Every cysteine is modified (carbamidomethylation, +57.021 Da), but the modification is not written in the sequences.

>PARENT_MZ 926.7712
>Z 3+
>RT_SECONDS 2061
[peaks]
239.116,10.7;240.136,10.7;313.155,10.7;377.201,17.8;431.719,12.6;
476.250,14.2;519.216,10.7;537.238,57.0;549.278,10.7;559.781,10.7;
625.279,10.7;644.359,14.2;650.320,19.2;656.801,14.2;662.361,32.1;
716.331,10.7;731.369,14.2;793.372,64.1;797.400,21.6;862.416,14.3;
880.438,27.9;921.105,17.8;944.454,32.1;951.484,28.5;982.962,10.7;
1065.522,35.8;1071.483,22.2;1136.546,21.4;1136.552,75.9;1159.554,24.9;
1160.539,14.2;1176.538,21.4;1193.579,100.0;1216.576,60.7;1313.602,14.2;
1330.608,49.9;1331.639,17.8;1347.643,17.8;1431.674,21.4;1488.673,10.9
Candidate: HTGPGVLSMANAGPGTNGSQFFICTEK, almost certain
Modified residues: only the fixed ones
Chemical formula: C119H184N34O39S2
Calculated mass: 2777.2901 Da
Intensity explained: 88%
Peaks accounted for: b2 = 239.12; y3 = 377.20; b9-H2O^2 = 431.72; y4-H2O = 519.22; y4 = 537.24; b6 = 549.28; b12-H2O^2 = 559.78; b7-H2O = 644.36; y5 = 650.32; y11-H2O^2 = 656.80; b7 = 662.36; y12^2 = 716.33; b8-H2O = 731.37; y14^2 = 793.37; y6 = 797.40; b9-H2O = 862.42; b9 = 880.44; p-NH3^3 = 921.11; y7 = 944.45; b10 = 951.48; b21-NH3^2 = 982.96; b11 = 1065.52; b12 = 1136.55; y9 = 1159.55; b13-NH3 = 1176.54; b13 = 1193.58; y10 = 1216.58; y11-NH3 = 1313.60; y11 = 1330.61; b15 = 1347.64; y12 = 1431.67; y13 = 1488.67

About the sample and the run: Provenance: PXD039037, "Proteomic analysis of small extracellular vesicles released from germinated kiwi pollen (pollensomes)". Organism of origin: Actinidia chinensis. Conditions of this sample: material: extracellular vesicles from pollen; treatment: germinated pollen; medium: germination medium (10% sucrose, boric acid, calcium nitrate). The proteins were cleaved with trypsin. Instrument for these spectra: TripleTOF 6600.